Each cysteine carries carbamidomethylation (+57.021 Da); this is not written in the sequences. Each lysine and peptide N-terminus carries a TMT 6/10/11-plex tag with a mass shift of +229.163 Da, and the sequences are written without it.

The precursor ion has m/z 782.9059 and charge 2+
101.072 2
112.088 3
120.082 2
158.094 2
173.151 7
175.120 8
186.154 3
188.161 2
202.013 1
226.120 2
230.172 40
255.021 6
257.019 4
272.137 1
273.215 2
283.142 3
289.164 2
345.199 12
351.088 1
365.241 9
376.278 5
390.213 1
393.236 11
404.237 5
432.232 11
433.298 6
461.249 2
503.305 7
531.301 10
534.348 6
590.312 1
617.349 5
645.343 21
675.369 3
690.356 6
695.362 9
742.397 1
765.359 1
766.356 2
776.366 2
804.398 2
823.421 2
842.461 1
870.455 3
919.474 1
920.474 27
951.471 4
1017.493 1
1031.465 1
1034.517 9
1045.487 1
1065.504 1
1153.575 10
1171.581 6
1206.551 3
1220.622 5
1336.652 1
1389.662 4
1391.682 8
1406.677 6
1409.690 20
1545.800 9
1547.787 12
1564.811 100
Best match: DSVNPQ[Deamidated]CTGK [95%]
PTMs: deamidation on Q6 | Error: +0.3 ppm | Cleavages seen: 8 of 9 | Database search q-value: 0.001 | Protein match: Hypothetical lipoprotein (H16_B2304, Q0JYT8) | Protein positions: 106-115 | Protein's organism: Cupriavidus necator | Stretches of unproven order: Q6-C7
Peak assignments:
230.172 intact tag
345.199 b1
376.278 y1
404.237 a2
432.232 b2
433.298 y2
503.305 a3
531.301 b3
534.348 y3
617.349 a4
645.343 b4
742.397 b5
823.421 y5
920.474 y6
1017.493 y7-NH3
1031.465 b7
1034.517 y7
1220.622 y9
1564.811 prec

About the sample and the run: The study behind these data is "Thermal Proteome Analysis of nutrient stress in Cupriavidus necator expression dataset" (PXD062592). The sample derives from Cupriavidus necator H16. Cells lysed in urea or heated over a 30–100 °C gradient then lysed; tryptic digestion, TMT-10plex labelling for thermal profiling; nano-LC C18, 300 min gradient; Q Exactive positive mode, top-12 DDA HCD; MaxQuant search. Experimental condition: strain: H16; material: cells. Digestion enzyme: trypsin. Instrument of acquisition: Q Exactive. These are deconvoluted peaks, so an ion of higher charge, the precursor included, can appear at its 1+ m/z.